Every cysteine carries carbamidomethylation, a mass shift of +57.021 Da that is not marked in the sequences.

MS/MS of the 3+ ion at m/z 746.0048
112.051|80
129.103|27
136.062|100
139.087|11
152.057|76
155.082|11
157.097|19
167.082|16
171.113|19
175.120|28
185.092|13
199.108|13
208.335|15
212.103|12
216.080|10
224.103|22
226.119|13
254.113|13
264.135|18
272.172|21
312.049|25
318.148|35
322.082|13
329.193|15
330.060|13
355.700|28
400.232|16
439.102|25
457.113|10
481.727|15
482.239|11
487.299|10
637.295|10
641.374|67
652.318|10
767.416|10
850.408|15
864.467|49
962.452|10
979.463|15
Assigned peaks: no assignments
Peptide: no peptide assigned

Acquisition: The biological material was derived from Neurospora crassa. The sample: strain: FGSC 2489; genotype: wild type; medium: Vogel's salts, pre-grown on 2% sucrose; treatment: no carbon; time: 1 hour; extract: IMAC phosphopeptide enrichment. Mass spectrometer: Q Exactive.